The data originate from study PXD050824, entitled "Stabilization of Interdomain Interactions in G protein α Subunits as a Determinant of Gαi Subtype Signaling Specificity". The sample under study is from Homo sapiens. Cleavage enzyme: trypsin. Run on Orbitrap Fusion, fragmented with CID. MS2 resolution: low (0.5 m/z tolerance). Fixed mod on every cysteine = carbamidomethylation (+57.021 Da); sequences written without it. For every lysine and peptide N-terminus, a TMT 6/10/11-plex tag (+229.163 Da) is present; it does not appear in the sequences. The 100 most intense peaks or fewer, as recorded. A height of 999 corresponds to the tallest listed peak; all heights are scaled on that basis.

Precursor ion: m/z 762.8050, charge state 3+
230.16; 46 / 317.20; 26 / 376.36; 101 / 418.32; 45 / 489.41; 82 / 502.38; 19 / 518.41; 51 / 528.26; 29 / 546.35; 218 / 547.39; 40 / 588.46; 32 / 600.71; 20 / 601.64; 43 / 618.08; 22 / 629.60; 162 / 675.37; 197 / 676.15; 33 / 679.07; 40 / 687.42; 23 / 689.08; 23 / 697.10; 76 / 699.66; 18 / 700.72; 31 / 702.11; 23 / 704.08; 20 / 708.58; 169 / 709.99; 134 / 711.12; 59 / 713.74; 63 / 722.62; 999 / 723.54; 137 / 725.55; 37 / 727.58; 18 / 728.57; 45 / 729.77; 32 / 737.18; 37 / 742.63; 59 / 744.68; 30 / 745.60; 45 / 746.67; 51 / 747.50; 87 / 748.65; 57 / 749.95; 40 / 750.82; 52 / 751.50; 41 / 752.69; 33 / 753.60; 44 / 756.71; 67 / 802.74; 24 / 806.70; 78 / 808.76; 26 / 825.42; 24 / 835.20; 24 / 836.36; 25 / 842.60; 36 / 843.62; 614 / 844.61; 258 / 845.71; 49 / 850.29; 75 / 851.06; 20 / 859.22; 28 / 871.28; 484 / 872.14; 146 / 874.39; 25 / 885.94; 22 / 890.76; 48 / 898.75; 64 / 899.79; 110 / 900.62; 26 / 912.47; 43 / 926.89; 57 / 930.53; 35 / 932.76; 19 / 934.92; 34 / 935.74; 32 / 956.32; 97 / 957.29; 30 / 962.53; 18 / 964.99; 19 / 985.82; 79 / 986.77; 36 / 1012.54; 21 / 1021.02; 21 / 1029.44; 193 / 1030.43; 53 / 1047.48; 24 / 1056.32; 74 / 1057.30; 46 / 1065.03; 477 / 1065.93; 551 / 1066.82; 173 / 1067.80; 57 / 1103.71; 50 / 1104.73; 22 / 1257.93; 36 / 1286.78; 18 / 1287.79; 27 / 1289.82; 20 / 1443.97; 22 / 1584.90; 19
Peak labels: y1 +K 376.36, y2 +I 489.41, y3 +V 588.46, y4 +S 675.37, y5 +A 746.67, y6 +P 843.62, y8 +GK 1257.93, y8^2 629.60, y9^2 +V 679.07, y13^2 871.28, y15^2 +TQ 985.82, b1 +S 317.20, b2 +T 418.32, b3 +Q 546.35, b7 930.53, b8 +V 1029.44, b12^2 806.70, b14^2 +SV 899.79, b15^2 +I 956.32, a3 518.41, y10^2 or b10^2 722.62, b3 M+1 547.39, y6 M+1 844.61, b8 M+1 1030.43
Ranked matches:
1. STQPISSVGKPASVIK	99%
Chemical formula: C94[13C]12H183N22[15N]3O29 | Monoisotopic mass: 2285.3927 Da | Error: +0.2 ppm | Share of listed intensity explained: 49% | Cleavages seen: 11 of 15 | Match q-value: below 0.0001